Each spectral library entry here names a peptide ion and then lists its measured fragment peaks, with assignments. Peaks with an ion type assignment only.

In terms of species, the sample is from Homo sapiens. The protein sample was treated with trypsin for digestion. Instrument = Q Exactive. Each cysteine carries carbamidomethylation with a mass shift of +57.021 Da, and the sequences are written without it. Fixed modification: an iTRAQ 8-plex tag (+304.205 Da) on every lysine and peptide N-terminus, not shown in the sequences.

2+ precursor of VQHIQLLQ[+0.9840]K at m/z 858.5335
peak 110.072 / 71 <immonium H>
peak 305.209 / 53 <cleaved tag>
peak 404.278 / 100 <b1>
peak 451.315 / 57 <y1>
peak 455.773 / 24 <b5++>
peak 532.336 / 67 <b2>
peak 580.360 / 19 <y2>
peak 641.401 / 27 <a3>
peak 669.396 / 62 <b3>
peak 693.443 / 19 <y3>
peak 782.480 / 28 <b4>
peak 910.539 / 24 <b5>
peak 1023.631 / 14 <b6>
Assignment confidence: 0.99

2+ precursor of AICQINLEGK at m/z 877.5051
peak 305.209 / 40 <cleaved tag>
peak 376.246 / 100 <b1>
peak 451.315 / 51 <y1>
peak 489.331 / 38 <b2>
peak 508.341 / 29 <y2>
peak 637.384 / 12 <y3>
peak 649.357 / 14 <b3>
peak 777.421 / 26 <b4>
peak 890.504 / 14 <b5>
peak 1004.544 / 13 <b6>
Assignment confidence: 0.99